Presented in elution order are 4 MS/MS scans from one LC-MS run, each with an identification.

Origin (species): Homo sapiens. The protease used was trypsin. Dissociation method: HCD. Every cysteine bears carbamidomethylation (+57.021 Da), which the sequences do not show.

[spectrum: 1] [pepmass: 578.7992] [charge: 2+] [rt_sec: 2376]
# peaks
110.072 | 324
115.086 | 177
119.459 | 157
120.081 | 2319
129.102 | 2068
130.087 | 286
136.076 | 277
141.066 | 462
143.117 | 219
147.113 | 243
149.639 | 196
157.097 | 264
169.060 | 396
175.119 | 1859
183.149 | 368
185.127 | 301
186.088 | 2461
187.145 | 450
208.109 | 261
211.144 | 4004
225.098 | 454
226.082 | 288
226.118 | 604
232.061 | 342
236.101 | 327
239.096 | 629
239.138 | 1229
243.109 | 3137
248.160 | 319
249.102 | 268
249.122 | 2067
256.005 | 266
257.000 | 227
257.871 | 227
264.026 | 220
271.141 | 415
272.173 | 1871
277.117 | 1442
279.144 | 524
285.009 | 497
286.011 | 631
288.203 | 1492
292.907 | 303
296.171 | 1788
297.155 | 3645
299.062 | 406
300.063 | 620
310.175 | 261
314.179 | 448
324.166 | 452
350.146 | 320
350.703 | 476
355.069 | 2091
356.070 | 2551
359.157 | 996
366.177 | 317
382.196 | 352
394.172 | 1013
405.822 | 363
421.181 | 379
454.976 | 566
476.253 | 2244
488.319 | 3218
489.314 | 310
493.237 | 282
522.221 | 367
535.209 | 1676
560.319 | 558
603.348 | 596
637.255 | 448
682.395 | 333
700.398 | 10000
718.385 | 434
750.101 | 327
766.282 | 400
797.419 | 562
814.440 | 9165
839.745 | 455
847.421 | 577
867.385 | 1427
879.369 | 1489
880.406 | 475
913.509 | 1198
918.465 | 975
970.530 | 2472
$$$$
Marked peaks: 175.119 [y1], 288.203 [y2], 488.319 [y4], 603.348 [y5], 700.398 [y6], 350.703 [y6^2], 814.440 [y7], 913.509 [y8], 970.530 [y9], 186.088 [b2], 243.109 [b3], 682.395 [y6-18], 797.419 [y7-17], 169.060 [b2-17], 225.098 [b3-18], 226.082 [b3-17], 324.166 [b4-18], 129.102 [internal GV-28], 157.097 [internal GV], 271.141 [internal NGV]
Candidate: ANGVNPDSLLR selected as M+1 (fairly confident, 90%)
Theoretical neutral mass: 1154.6044 Da | Explained intensity: 45% | Protein match: Integrator complex subunit 2 (INTS2, Q9H0H0)

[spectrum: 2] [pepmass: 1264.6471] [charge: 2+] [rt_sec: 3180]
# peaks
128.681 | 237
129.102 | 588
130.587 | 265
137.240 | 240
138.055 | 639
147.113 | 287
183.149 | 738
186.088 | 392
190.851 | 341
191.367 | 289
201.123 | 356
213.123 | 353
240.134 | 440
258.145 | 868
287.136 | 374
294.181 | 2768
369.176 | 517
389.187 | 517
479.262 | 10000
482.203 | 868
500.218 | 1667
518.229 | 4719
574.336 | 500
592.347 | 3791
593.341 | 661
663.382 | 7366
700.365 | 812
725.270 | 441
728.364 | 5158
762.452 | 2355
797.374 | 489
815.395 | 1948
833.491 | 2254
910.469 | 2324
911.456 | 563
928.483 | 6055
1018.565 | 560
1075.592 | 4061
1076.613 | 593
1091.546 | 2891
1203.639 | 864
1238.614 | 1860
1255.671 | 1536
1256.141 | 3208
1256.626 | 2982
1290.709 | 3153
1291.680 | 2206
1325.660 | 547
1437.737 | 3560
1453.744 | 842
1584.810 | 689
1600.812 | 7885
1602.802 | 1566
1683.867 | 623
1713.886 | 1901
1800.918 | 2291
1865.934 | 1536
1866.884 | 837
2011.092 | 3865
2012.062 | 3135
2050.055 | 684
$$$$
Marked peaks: 147.113 [y1], 294.181 [y2], 479.262 [y4], 592.347 [y5], 663.382 [y6], 762.452 [y7], 833.491 [y8], 1018.565 [y10], 1075.592 [y11], 1203.639 [y12], 1437.737 [y14], 1600.812 [y15], 1713.886 [y16], 1800.918 [y17], 2011.092 [y19], 258.145 [b2], 389.187 [b3], 518.229 [b4], 728.364 [b6], 815.395 [b7], 928.483 [b8], 1091.546 [b9], 1238.614 [b10], 1325.660 [b11], 1865.934 [b17], 2050.055 [b19], 129.102 [y1-18], 240.134 [b2-18], 500.218 [b4-18], 910.469 [b8-18], 911.456 [b8-17], 1256.141 [parent-17^2], 186.088 [internal QG], 201.123 [internal IS]
Candidate: KEMEPISIYFSQGGQAVAIGQFK (confident, 99%)
Theoretical neutral mass: 2527.2781 Da | Mass error: +0.6 ppm | Explained intensity: 78% | Protein match: V-set and immunoglobulin domain-containing protein 1 (VSIG1, Q86XK7)

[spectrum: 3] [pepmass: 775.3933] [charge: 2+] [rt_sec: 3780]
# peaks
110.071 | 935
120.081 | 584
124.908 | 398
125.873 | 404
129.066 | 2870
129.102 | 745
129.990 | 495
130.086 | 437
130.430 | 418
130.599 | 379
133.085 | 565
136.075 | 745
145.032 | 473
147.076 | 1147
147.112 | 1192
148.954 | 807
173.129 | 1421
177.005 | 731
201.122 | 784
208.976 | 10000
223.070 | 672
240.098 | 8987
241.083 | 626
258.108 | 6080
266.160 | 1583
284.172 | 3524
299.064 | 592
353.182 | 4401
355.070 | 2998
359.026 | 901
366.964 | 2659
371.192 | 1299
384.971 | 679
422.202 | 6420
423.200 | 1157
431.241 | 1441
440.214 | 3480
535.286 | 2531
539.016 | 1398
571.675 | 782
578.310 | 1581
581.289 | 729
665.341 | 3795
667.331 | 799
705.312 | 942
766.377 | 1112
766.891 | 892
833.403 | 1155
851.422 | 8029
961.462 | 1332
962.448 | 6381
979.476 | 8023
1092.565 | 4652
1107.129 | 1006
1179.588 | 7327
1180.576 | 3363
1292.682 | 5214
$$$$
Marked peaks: 147.112 [y1], 284.172 [y2], 431.241 [y3], 578.310 [y4], 665.341 [y5], 851.422 [y6], 979.476 [y7], 1092.565 [y8], 1179.588 [y9], 1292.682 [y10], 258.108 [b2], 371.192 [b3], 129.102 [y1-18], 130.086 [y1-17], 266.160 [y2-18], 833.403 [y6-18], 961.462 [y7-18], 962.448 [y7-17], 581.289 [y9-18^2], 240.098 [b2-18], 241.083 [b2-17], 353.182 [b3-18], 440.214 [b4-18], 173.129 [internal LS-28], 201.122 [internal LS], 110.071 [imm(H)], 120.081 [imm(F)]
Candidate: EQLSIQWSFFHK (confident, 99%)
Theoretical neutral mass: 1548.7725 Da | Mass error: -0.3 ppm | Explained intensity: 64% | Protein match: V-set and immunoglobulin domain-containing protein 1 (VSIG1, Q86XK7)

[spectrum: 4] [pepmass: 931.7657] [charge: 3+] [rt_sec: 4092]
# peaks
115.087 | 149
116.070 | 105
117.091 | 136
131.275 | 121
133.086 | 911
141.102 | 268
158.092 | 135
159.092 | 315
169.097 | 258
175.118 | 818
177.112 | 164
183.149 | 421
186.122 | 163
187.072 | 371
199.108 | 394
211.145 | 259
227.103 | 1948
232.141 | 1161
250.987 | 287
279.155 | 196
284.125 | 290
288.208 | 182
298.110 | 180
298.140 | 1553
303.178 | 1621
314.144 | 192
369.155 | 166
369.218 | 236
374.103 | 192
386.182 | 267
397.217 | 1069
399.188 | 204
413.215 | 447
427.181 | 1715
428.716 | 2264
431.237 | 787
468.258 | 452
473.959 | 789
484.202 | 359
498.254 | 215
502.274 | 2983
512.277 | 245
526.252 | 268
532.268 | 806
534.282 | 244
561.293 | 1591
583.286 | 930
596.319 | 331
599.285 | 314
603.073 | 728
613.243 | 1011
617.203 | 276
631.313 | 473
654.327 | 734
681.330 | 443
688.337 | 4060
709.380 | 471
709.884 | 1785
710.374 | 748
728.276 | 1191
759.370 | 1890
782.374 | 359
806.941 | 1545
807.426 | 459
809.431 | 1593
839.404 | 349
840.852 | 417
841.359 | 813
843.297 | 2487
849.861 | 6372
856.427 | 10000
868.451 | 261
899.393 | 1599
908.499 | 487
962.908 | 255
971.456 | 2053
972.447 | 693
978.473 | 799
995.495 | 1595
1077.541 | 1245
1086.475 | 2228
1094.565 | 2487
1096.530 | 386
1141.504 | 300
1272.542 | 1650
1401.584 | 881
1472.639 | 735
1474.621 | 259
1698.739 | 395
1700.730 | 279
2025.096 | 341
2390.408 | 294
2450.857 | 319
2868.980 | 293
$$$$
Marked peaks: 175.118 [y1], 232.141 [y2], 303.178 [y3], 431.237 [y4], 502.274 [y5], 631.313 [y6], 688.337 [y7], 759.370 [y8], 856.427 [y9], 428.716 [y9^2], 971.456 [y10], 1086.475 [y11], 1272.542 [y13], 1401.584 [y14], 1472.639 [y15], 1698.739 [y17], 849.861 [y17^2], 899.393 [y18^2], 187.072 [b2], 284.125 [b3], 583.286 [b5], 654.327 [b6], 782.374 [b7], 995.495 [b9], 1094.565 [b10], 158.092 [y1-17], 839.404 [y9-17], 840.852 [y17-18^2], 841.359 [y17-17^2], 978.473 [b9-17], 1077.541 [b10-17], 141.102 [internal PA-28], 169.097 [internal PA], 183.149 [internal PL-28], 199.108 [internal EP-28], 211.145 [internal PL], 227.103 [internal EP], 298.140 [internal PEA], 314.144 [internal AQN], 386.182 [internal WAQ], 413.215 [internal AQNV], 427.181 [internal PEAE], 468.258 [internal PLWA], 484.202 [internal PEAEG], 596.319 [internal PLWAQ], 613.243 [internal PEAEGE], 159.092 [imm(W)]
Candidate: GEPLWAQNVVPEAEGEDDPAGEAQAGR selected as M+1 (fairly confident, 90%)
Theoretical neutral mass: 2791.2685 Da | Explained intensity: 72% | Protein match: RCC1 domain-containing protein 1 (RCCD1, A6NED2)